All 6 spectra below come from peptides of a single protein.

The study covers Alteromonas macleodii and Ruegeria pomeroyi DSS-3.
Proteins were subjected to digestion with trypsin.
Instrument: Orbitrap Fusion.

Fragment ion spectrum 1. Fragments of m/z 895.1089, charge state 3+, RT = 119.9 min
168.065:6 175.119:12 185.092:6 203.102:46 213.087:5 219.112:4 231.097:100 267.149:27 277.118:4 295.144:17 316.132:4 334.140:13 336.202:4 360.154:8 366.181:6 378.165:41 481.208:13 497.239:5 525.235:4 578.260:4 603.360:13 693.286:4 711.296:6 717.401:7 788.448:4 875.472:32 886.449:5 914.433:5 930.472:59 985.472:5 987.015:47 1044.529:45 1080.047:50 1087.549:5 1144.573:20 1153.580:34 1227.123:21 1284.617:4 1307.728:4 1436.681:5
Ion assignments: 175.119 [y1 +R], 603.360 [y5], 717.401 [y6 +N], 875.472 [y8 +SA], 1087.549 [y10 +PD], 1144.573 [y11 +G], 1436.681 [y13 +YE], 930.472 [y17²⁺], 987.015 [y18²⁺ +I], 1044.529 [y19²⁺ +D], 1080.047 [y20²⁺ +A], 1153.580 [y21²⁺ +F], 1227.123 [y22²⁺ +F], 231.097 [b2 +TE], 378.165 [b3 +F], 525.235 [b4 +F], 711.296 [b6 +AD], 213.087 [b2-H2O], 360.154 [b3-H2O], 578.260 [b5-H2O], 693.286 [b6-H2O], 203.102 [a2], 497.239 [a4], 219.112 [int(FA)], 267.149 [int(FF-CO)], 277.118 [int(EF)], 295.144 [int(FF)], 334.140 [int(FAD)], 366.181 [int(FFA)], 481.208 [int(FFAD)]
Likeliest peptide: TEFFADIAPVRYEGPDSANPLAFR
Chance of being right: 0.99

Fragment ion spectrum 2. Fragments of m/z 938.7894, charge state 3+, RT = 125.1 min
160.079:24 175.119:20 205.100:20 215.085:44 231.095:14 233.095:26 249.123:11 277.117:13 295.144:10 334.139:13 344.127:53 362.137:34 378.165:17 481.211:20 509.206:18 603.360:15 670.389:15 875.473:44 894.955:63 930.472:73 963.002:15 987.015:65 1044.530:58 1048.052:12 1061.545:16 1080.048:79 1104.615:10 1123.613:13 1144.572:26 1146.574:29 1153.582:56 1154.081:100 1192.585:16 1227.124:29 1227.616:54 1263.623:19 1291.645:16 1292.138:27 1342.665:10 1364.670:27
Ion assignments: 175.119 [y1 +R], 603.360 [y5], 875.473 [y8 +SAN], 1144.572 [y11 +GPD], 894.955 [y16²⁺], 930.472 [y17²⁺ +A], 987.015 [y18²⁺ +I], 1044.530 [y19²⁺ +D], 1080.048 [y20²⁺ +A], 1153.582 [y21²⁺ +F], 1227.124 [y22²⁺ +F], 1291.645 [y23²⁺ +E], 233.095 [b2 +MT], 362.137 [b3 +E], 509.206 [b4 +F], 215.085 [b2-H2O], 344.127 [b3-H2O], 205.100 [a2], 334.139 [a3], 481.211 [a4], 249.123 [int(EF-CO)], 277.117 [int(EF)], 295.144 [int(FF)], 378.165 [int(TEF)], 1154.081 [y21²⁺ iso1], 1227.616 [y22²⁺ iso1], 1292.138 [y23²⁺ iso1]
Likeliest peptide: MTEFFADIAPVRYEGPDSANPLAFR
Chance of being right: 0.99

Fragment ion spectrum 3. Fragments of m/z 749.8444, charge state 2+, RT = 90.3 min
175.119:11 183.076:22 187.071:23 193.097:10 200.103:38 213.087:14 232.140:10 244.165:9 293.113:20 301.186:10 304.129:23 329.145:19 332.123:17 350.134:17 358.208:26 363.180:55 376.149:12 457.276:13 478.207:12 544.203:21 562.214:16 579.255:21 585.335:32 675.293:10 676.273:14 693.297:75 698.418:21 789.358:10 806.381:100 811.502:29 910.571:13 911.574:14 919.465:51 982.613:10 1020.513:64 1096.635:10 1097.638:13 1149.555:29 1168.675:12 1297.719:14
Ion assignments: 175.119 [y1 +R], 232.140 [y2 +G], 363.180 [y3 +M], 478.207 [y4 +D], 579.255 [y5 +T], 919.465 [y8 +LLN], 1020.513 [y9 +T], 1149.555 [y10 +E], 187.071 [b2 +EG], 350.134 [b3 +Y], 676.273 [y6-NH3], 789.358 [y7-NH3], 332.123 [b3-H2O], 562.214 [b5-H2O], 675.293 [b6-H2O], 293.113 [int(YE)]
Likeliest peptide: EGYETLLNTDMGR
Chance of being right: 0.99
Looks chimeric with: AQEADAVLLGAVGGPK [z=2] - 200.103 [b2], 244.165 [y2], 301.186 [y3], 329.145 [b3], 358.208 [y4], 457.276 [y5], 585.335 [y7], 698.418 [y8], 811.502 [y9], 910.571 [y10], 1096.635 [y12]

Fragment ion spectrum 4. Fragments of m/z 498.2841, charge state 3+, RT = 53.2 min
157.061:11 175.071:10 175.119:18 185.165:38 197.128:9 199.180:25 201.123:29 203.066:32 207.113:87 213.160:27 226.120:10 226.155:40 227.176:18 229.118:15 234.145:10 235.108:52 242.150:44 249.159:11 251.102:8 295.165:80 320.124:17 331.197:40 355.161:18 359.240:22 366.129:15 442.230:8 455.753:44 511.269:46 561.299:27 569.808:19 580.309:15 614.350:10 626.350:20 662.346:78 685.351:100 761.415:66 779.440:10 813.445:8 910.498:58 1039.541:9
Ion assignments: 234.145 [y2 +SK], 331.197 [y3 +P], 685.351 [y6 +PQE], 813.445 [y7 +K], 910.498 [y8 +P], 455.753 [y8²⁺], 1039.541 [y9 +E], 569.808 [y10²⁺ +V], 626.350 [y11²⁺ +L], 242.150 [b3 +GAI], 442.230 [y4-H2O], 511.269 [y9-H2O²⁺], 561.299 [y10-NH3²⁺], 355.161 [int(PQE)], 580.309 [int(PKPQE)]
Likeliest peptide: GAILVEPKPQEPSK
Chance of being right: 0.99

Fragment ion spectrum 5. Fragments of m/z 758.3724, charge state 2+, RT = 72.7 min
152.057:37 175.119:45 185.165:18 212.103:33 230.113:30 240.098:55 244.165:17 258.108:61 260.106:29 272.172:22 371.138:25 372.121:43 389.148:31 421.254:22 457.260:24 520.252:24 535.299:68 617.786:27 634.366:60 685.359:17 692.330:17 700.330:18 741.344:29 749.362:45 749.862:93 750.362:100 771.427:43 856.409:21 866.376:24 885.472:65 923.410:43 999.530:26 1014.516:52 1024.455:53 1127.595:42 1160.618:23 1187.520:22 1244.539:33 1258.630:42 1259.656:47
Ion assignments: 421.254 [y3 +RFV], 535.299 [y4 +N], 634.366 [y5 +V], 771.427 [y6 +H], 885.472 [y7 +N], 1014.516 [y8 +E], 1127.595 [y9 +L], 1258.630 [y10 +M], 258.108 [b2 +QE], 389.148 [b3 +M], 240.098 [b2-H2O], 371.138 [b3-H2O], 372.121 [b3-NH3], 617.786 [b10-NH3²⁺], 230.113 [a2], 749.362 [precursor-H2O²⁺], 749.862 [precursor-NH3²⁺], 750.362 [precursor-NH3²⁺ iso1]
Likeliest peptide: QEMLENHVNRFV
Chance of being right: 0.99

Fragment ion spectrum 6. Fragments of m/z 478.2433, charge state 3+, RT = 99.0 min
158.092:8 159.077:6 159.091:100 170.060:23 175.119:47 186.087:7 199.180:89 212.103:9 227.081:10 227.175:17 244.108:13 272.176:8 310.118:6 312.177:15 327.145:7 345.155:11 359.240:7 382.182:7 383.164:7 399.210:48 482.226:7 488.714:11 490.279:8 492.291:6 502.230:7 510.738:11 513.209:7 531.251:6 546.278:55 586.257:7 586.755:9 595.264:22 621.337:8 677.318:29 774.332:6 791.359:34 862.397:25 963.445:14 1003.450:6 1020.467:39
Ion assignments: 175.119 [y1 +R], 312.177 [y2 +H], 399.210 [y3 +S], 546.278 [y4 +F], 677.318 [y5 +M], 791.359 [y6 +N], 862.397 [y7 +A], 963.445 [y8 +T], 482.226 [y8²⁺], 1020.467 [y9 +G], 510.738 [y9²⁺], 227.175 [b2 +LL], 158.092 [y1-NH3], 382.182 [y3-NH3], 774.332 [y6-NH3], 595.264 [y10-NH3²⁺], 199.180 [a2], 159.077 [int(GT)], 186.087 [int(AN)], 244.108 [int(WG)], 327.145 [int(WGT-H2O)], 345.155 [int(WGT)], 159.091 [W immonium]
Likeliest peptide: LLWGTANMFSHR
Chance of being right: 0.99

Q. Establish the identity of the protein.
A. Xylose isomerase (xylA, Q5LV46, Ruegeria pomeroyi).

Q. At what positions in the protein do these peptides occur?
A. MTEFFADIAPVRYEGPDSANPLAFR (1-25), TEFFADIAPVRYEGPDSANPLAFR (2-25), LLWGTANMFSHR (136-147), EGYETLLNTDMGR (191-203), GAILVEPKPQEPSK (226-239), QEMLENHVNRFV (423-434).

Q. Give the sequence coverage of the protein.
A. Out of 434 residues, 76; that is 18%.